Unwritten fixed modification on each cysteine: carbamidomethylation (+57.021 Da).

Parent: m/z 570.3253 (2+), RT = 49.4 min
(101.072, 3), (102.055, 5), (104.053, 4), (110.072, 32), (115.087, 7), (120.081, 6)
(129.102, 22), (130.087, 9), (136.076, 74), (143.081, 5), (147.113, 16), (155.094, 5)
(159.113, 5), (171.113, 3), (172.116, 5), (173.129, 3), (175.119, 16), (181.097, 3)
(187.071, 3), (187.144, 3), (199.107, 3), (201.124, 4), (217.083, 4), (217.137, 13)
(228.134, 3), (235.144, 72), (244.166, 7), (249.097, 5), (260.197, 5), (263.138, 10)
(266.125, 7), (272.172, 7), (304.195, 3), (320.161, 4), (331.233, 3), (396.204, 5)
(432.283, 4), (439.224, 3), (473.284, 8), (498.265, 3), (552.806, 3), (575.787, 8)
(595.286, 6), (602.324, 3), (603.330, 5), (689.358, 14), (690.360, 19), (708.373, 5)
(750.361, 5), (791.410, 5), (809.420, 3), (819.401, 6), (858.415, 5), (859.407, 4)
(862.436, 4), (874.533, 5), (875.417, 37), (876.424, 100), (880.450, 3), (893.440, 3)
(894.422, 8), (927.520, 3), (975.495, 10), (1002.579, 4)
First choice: HQETVITALK, probability 0.99
Formula: C50H86N14O16 | Theoretical neutral mass: 1138.6346 Da | Bonds covered: 7 of 9 | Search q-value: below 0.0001
Annotation:
(101.072, 3) "imm(Q)", (102.055, 5) "imm(E)", (104.053, 4) "?", (110.072, 32) "imm(H)", (115.087, 7) "?", (120.081, 6) "?"
(129.102, 22) "y1-H2O", (130.087, 9) "y1-NH3", (136.076, 74) "?", (143.081, 5) "?", (147.113, 16) "y1", (155.094, 5) "?"
(159.113, 5) "?", (171.113, 3) "?", (172.116, 5) "?", (173.129, 3) "?", (175.119, 16) "?", (181.097, 3) "?"
(187.071, 3) "?", (187.144, 3) "?", (199.107, 3) "?", (201.124, 4) "?", (217.083, 4) "?", (217.137, 13) "?"
(228.134, 3) "?", (235.144, 72) "?", (244.166, 7) "?", (249.097, 5) "b2-NH3", (260.197, 5) "y2", (263.138, 10) "?"
(266.125, 7) "b2", (272.172, 7) "?", (304.195, 3) "?", (320.161, 4) "?", (331.233, 3) "y3", (396.204, 5) "b7-H2O²⁺"
(432.283, 4) "y4", (439.224, 3) "?", (473.284, 8) "?", (498.265, 3) "?", (552.806, 3) "?", (575.787, 8) "?"
(595.286, 6) "b5", (602.324, 3) "?", (603.330, 5) "?", (689.358, 14) "?", (690.360, 19) "b6-H2O", (708.373, 5) "b6"
(750.361, 5) "?", (791.410, 5) "b7-H2O", (809.420, 3) "b7", (819.401, 6) "?", (858.415, 5) "?", (859.407, 4) "?"
(862.436, 4) "b8-H2O", (874.533, 5) "y8", (875.417, 37) "?", (876.424, 100) "?", (880.450, 3) "b8", (893.440, 3) "?"
(894.422, 8) "?", (927.520, 3) "?", (975.495, 10) "?", (1002.579, 4) "y9"

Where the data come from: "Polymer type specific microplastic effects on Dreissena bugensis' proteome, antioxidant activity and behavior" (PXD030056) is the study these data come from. Origin (species): Dreissena rostriformis bugensis. Sample conditions: material: digestive gland. Peptides were produced with trypsin as the protease. For these measurements the instrument was Q Exactive HF-X.